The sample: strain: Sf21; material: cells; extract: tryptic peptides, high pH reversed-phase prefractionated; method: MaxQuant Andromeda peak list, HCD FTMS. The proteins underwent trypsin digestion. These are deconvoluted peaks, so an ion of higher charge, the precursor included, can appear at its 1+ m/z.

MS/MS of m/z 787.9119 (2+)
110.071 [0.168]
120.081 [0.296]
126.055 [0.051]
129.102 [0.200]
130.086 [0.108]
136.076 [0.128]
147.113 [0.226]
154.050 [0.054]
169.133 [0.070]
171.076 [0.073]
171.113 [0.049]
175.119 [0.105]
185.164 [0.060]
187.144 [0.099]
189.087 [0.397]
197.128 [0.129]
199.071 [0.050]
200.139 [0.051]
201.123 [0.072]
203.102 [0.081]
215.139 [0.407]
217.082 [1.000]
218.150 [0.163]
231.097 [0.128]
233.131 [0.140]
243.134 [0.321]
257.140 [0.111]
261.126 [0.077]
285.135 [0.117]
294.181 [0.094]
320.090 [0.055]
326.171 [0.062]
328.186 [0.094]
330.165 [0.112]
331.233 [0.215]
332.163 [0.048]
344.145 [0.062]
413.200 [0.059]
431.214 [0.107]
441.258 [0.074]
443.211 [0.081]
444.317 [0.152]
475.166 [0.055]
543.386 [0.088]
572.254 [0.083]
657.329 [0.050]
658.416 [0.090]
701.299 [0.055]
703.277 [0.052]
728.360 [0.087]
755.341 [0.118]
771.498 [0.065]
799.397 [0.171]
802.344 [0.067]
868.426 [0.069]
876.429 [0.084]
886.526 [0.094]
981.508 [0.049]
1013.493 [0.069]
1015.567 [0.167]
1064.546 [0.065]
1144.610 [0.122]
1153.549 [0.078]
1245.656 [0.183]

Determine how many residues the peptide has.
Number of residues: 14.

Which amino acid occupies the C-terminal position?
K, lysine.

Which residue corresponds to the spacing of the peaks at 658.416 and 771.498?
That is a gap of 113.082, so it matches leucine or isoleucine (L/I) (residue mass 113.084).

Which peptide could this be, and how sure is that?
#1 SEITEEDIDVILAK (confidence 99%)

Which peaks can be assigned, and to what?
| m/z | ion |
|---|---|
| 217.082 | b2 |
| 215.139 | int IT |
| 189.087 | a2 |
| 243.134 | int EI |
| 147.113 | y1 |
| 331.233 | y3 |
| 129.102 | y1-H2O |
| 1245.656 | y11 |
| 1015.567 | y9 |
| 218.150 | y2 |
| 444.317 | y4 |
| 197.128 | int IT-H2O |
| 231.097 | int TE |
| 1144.610 | y10 |
| 330.165 | b3 |
| 130.086 | y1-NH3 |
| 431.214 | b4 |
| 187.144 | int IT-CO |
| 328.186 | int IDV |
| 886.526 | y8 |
| 658.416 | y6 |
| 543.386 | y5 |
| 203.102 | int TE-CO |
| 443.211 | int DIDV |
| 201.123 | y2-NH3 |
| 771.498 | y7 |
| 344.145 | int DID |
| 413.200 | b4-H2O |
| 475.166 | int TEED |
| 200.139 | y2-H2O |
| 199.071 | b2-H2O |

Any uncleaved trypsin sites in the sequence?
Missed sites: 0.

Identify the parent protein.
Chromatin-remodeling complex ATPase chain Iswi isoform X1 (LOC118263544, A0A9R0E964, Spodoptera frugiperda), residues 617 to 630; it is shared, with other genes numbering 2.

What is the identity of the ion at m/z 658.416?
The ion observed at m/z 658.416 is y6. It represents the last 6 residues (DVILAK), charge 1+.